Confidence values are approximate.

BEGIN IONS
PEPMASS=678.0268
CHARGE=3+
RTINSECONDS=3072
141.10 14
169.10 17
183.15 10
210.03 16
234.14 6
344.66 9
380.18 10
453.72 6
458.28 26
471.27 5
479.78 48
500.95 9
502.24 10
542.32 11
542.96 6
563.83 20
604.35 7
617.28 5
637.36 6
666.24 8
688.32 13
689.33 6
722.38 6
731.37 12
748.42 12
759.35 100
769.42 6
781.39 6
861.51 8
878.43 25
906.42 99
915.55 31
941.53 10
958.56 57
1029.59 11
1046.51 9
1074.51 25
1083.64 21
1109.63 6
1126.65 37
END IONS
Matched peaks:
234.14,y2
748.42,y6
958.56,y8
479.78,y8^2
1029.59,y9
1126.65,y10
563.83,y10^2
637.36,y11^2
617.28,b5
688.32,b6
344.66,b6^2
759.35,b7
380.18,b7^2
906.42,b8
453.72,b8^2
502.24,b9^2
1074.51,b10
941.53,y8-17
471.27,y8-17^2
1109.63,y10-17
731.37,a7
878.43,a8
1046.51,a10
141.10,PA-28 internal
169.10,PA internal
Possible identities:
1) C[Carbamidomethyl]RVNSAAFPAPIEK[Carbamyl]TISK 0.85
2) other 0.15
Calculated monoisotopic mass: 2031.0571 Da; Precursor error: +0.7 ppm; Bonds covered: 8 of 17

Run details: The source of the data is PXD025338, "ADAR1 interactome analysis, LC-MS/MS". The biological material was derived from Homo sapiens. Conditions of this sample: strain: HEK-293T; material: cells. The digestion used trypsin. The fragmentation method was HCD, and the measurements were made on Q Exactive.